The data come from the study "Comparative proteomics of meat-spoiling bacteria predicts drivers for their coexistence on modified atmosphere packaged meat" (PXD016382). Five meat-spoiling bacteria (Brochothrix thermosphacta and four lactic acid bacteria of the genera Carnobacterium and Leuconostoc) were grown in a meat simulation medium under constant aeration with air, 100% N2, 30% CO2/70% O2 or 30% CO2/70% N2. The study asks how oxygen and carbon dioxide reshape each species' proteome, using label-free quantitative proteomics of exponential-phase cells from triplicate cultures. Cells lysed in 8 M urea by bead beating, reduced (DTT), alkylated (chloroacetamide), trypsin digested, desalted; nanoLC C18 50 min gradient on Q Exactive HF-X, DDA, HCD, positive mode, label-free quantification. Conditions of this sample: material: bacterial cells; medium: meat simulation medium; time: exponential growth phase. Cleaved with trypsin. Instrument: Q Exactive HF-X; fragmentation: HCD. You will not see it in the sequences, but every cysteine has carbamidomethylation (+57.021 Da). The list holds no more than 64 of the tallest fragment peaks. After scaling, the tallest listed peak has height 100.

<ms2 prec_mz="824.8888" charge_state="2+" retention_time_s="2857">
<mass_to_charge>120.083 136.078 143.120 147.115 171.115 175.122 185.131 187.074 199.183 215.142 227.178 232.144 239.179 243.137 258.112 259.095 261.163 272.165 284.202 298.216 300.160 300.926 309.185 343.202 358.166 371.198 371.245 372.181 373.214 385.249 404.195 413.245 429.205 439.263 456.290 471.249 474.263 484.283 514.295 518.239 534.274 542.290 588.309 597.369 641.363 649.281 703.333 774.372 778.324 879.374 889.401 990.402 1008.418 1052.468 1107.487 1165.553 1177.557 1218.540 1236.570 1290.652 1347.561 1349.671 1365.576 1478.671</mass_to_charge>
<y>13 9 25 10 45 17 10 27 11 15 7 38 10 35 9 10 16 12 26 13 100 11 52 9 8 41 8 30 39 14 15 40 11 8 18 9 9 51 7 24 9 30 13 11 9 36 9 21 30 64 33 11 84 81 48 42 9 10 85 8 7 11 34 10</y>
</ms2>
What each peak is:
ion	m/z
y1 +R	175.122
y2 +G	232.144
y4 +GD	404.195
y5 +N	518.239
y6 +M	649.281
y7 +E	778.324
y8 +T	879.374
y9 +E	1008.418
y10 +V	1107.487
y12 +EE	1365.576
y13 +I	1478.671
b2 +AV	171.115
b3 +I	284.202
b4 +E	413.245
b5 +E	542.290
b6 +V	641.363
y9-18	990.402
y12-18	1347.561
a2	143.120
a4	385.249
a5	514.295
int. EEV	358.166
int. IEE	372.181
int. VIEE	471.249
Ranked matches:
  AVIEEVETEMNGDGR | 0.99
Chemical formula: C66H109N19O28S
Calculated monoisotopic mass: 1647.7410 Da
Protein: Phosphoglucosamine mutase (glmM, A0A2R7ZWE5)
Protein positions: 395-409
Organism: Carnobacterium divergens
Precursor neutral mass: 1647.763 Da
Stretches of unproven order: A1-V2, G12-D13
Apparently also in the isolation window: GEIIAIYDADNTPEK (2+), giving y1 147.115, b2 187.074, b3 300.160, y3 373.214, y4 474.263, b5 484.283, y5 588.309, b6 597.369, y6 703.333, y7 774.372, y8 889.401, y9 1052.468, y10 1165.553, y12 1349.671